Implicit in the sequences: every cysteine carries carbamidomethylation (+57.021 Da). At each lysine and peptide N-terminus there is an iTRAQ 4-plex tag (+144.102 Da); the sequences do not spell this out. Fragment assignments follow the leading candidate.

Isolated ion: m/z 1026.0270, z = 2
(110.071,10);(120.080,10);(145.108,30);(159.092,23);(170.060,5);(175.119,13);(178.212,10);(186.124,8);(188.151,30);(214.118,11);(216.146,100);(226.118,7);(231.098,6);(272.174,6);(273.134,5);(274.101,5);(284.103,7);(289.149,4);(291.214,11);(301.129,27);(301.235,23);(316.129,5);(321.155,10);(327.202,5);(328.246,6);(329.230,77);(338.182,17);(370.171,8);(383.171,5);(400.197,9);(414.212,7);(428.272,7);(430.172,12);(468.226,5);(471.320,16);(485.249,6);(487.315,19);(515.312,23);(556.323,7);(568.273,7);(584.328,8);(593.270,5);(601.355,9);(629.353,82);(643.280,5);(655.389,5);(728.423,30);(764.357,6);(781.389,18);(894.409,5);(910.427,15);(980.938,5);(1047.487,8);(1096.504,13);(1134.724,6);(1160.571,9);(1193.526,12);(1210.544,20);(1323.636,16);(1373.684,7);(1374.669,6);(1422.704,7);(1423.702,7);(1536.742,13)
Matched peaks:
338.182  y2+
568.273  y4+
781.389  y6+
910.427  y7+
1096.504  y8+
1210.544  y9+
1323.636  y10+
1422.704  y11+
1536.742  y12+
216.146  b1+
329.230  b2+
515.312  b3+
629.353  b4+
728.423  b5+
321.155  y2-NH3+
764.357  y6-NH3+
1193.526  y9-NH3+
188.151  a1+
301.235  a2+
487.315  a3+
601.355  a4+
186.124  int. NV-CO
214.118  int. NV
231.098  int. TE
273.134  int. WN-CO
301.129  int. WN
316.129  int. WE
327.202  int. NVI
400.197  int. WNV
414.212  int. IWN
430.172  int. NWE
159.092  imm W
145.108  intact tag
1423.702  y11+ 13C
Candidates, best first: {"AIWNVINWENVTERY": "99%"}
Mods: only the fixed ones
Formula: C92[13C]3H139N24[15N]O26
Calculated mass: 2050.0394 Da
Precursor mass error: +0.0 ppm
Matched intensity: 77%
Bonds covered: 11 of 14
From protein: Superoxide dismutase [Mn], mitochondrial (Sod2, P09671)
Residues: 203-217
Species: Mus musculus
Neutral mass: 2050.039 Da
Termini: one end was not made by the enzyme

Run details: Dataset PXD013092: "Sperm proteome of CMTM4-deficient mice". The analysed material came from Mus musculus. Conditions of this sample: material: sperm; itraq mix: Cmtm4 knockout and wild type. Proteolysis: trypsin. Instrument | Q Exactive.